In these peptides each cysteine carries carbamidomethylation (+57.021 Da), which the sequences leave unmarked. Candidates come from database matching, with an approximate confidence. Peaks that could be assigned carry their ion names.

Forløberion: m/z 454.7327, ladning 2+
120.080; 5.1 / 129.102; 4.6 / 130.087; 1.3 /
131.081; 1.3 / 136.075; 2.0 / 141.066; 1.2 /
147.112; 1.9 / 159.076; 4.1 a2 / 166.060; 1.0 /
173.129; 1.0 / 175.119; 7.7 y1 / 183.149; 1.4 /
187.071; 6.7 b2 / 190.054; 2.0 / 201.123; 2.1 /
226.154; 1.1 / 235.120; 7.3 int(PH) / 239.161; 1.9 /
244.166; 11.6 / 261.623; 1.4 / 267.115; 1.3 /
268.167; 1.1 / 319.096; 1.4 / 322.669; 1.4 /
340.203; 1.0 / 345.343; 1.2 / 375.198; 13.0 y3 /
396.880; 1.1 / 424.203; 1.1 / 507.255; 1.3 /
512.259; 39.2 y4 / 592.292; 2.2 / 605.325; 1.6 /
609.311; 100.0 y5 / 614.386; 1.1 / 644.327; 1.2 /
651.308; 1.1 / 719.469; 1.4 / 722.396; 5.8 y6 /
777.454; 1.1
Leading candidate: ADLPHAER
Chance of being right: 99%
Alternatives: none
PTMs: none | Share of listed intensity explained: 75% | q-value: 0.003 | Neutral mass: 907.451 Da | Order not fixed by the main ion series: A1-D2, A6-E7

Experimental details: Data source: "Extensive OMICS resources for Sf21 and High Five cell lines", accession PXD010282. The study's record names Spodoptera frugiperda and Trichoplusia ni. Conditions of this sample: strain: High Five; material: cells; extract: tryptic peptides, high pH reversed-phase prefractionated; method: MaxQuant Andromeda peak list, HCD FTMS. Proteolysis was carried out with trypsin. Peaks come from MaxQuant's processed lists, in which most multiply charged fragments are given as 1+.